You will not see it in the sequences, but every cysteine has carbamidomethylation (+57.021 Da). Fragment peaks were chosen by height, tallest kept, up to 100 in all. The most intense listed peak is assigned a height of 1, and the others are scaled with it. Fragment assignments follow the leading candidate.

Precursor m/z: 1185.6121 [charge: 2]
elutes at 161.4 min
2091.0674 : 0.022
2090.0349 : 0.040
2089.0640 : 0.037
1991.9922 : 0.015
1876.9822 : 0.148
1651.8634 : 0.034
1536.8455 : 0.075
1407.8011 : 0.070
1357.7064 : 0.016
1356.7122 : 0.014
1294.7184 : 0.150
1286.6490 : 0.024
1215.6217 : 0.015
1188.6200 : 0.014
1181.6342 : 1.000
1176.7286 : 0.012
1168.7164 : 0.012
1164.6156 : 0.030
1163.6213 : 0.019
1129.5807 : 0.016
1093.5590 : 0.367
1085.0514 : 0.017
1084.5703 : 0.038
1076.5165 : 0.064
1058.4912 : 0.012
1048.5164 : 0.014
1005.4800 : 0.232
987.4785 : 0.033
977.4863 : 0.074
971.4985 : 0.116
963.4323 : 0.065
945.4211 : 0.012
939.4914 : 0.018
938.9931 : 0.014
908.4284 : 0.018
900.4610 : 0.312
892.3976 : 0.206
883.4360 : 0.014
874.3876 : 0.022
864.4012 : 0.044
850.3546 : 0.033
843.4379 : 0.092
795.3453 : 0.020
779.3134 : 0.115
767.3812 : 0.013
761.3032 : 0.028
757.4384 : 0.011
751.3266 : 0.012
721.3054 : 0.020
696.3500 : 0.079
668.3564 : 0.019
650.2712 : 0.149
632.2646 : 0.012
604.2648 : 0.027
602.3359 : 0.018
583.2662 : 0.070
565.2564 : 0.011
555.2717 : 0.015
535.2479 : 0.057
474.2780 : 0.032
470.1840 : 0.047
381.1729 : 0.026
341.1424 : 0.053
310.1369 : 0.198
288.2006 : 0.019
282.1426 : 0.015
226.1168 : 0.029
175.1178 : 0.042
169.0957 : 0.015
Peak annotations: 175.1178 [y1+], 288.2006 [y2+], 474.2780 [y3+], 602.3359 [y4+], 843.4379 [y7+], 900.4610 [y8+], 971.4985 [y9+], 1181.6342 [y11+], 1294.7184 [y12+], 1407.8011 [y13+], 1536.8455 [y14+], 1651.8634 [y15+], 1876.9822 [y17+], 938.9931 [y17++], 1991.9922 [y18+], 2089.0640 [y19+], 1093.5590 [y20++], 282.1426 [b3+], 883.4360 [y8-NH3+], 1163.6213 [y11-H2O+], 1164.6156 [y11-NH3+], 1085.0514 [y20-NH3++], 169.0957 [internal AP], 226.1168 [internal PQ], 310.1369 [internal PPD], 341.1424 [internal DPQ], 381.1729 [internal APPD], 470.1840 [internal PQDE], 535.2479 [internal PPDPQ], 583.2662 [internal PQDEL], 650.2712 [internal PPDPQD], 696.3500 [internal PQDELL], 939.4914 [y17++ isotope]
Top candidate: [+42.0106]-AAPPDPQDELLPLAGPGSQWLR
Match confidence: high, 99%
Not ruled out: none in contention
Molecular formula: C107H164N28O33 | Monoisotopic mass: 2369.2016 Da | Bonds covered: 16 of 21 | From protein: Reticulon (RTN1, I2CY00) | Location: 2-23 | Taxon: Macaca mulatta

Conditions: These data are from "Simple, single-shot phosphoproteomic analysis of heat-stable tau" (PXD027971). Organisms in this study: Macaca mulatta and Rattus norvegicus. Experimental condition: material: dorsolateral prefrontal cortex; time: 28.6 years of age; age group: aged; extract: heat-stable fraction, total lysate (unenriched). The protein sample was treated with trypsin for digestion. For these measurements the instrument was Q Exactive.